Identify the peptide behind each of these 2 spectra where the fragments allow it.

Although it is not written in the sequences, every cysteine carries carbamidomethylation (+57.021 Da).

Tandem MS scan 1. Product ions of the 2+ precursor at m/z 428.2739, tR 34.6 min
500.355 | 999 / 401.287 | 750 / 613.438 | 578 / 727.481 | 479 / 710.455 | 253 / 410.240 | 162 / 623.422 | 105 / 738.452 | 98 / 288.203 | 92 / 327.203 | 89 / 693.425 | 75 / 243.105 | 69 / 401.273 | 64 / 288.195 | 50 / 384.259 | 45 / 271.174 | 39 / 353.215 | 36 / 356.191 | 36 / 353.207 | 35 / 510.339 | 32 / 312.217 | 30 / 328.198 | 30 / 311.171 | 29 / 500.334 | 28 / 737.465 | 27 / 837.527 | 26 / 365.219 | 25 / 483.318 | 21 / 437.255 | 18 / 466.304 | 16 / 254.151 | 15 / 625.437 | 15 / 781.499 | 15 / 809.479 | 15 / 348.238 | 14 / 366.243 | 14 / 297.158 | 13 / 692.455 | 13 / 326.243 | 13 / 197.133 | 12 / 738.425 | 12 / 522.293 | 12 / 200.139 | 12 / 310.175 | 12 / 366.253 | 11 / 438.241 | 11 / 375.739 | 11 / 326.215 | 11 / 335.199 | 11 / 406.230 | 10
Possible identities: {"GANLVLLR": "65%", "GANLVLIR": "30%"}
Peaks accounted for (first sequence): 288.203: y2, 401.287: y3, 500.355: y4, 613.438: y5, 727.481: y6, 243.105: b3, 356.191: b4, 271.174: y2-17, 384.259: y3-17, 710.455: y6-17, 781.499: y7-17, 437.255: b5-18, 438.241: b5-17, 328.198: a4, 326.243: int LVL, 327.203: int NLV

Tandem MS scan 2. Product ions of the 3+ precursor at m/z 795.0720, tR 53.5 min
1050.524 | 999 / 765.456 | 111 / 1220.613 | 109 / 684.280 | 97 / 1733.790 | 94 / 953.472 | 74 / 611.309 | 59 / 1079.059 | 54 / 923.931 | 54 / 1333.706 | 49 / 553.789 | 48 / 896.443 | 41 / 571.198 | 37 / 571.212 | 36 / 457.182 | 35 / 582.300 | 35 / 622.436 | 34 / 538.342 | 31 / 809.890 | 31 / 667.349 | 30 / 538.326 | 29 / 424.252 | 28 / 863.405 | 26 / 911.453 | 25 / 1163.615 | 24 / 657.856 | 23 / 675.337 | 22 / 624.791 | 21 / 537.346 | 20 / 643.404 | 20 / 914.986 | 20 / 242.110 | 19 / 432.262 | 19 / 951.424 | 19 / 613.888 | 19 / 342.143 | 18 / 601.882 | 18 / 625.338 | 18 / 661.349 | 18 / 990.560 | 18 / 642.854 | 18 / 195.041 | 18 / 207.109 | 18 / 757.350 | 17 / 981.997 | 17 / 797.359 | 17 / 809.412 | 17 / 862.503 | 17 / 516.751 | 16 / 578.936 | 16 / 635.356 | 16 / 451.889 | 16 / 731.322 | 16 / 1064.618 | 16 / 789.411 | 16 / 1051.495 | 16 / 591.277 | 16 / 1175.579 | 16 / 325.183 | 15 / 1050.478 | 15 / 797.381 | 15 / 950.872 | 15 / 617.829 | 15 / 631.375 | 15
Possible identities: {"AGVPVILDPQDDLPGSFETLGSR": "99%"}
PTMs: none
Monoisotopic mass: 2382.2067 Da
Precursor mass error: -5.3 ppm
Matched intensity: 63%
Protein's organism: Caulobacter vibrioides
Peaks accounted for: 432.262: y4, 809.412: y7, 896.443: y8, 953.472: y9, 1050.524: y10, 1163.615: y11, 582.300: y11^2, 809.890: y15^2, 1733.790: y16, 923.931: y17^2, 325.183: b4, 424.252: b5, 537.346: b6, 765.456: b8, 862.503: b9, 990.560: b10, 1220.613: b12, 1333.706: b13, 516.751: y10-18^2, 789.411: precursor-17^3, 538.326: int PVILD

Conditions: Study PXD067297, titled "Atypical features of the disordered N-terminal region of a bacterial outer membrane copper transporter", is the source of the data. The sample comes from Caulobacter vibrioides NA1000. Caulobacter vibrioides strains with mutated or truncated PcoB (outer membrane copper transporter) and PcoA were compared by proteomics of periplasmic/outer membrane fractions. The study asks how the PcoB N-terminal domain affects PcoA and PcoB abundance and stability. Periplasmic/OM extraction with Zwittergent, FASP digestion with trypsin or trypsin/Glu-C, nanoElute C18 column, timsTOF Pro PASEF, Mascot search. The proteins had been digested by trypsin. The spectra were recorded on timsTOF Pro.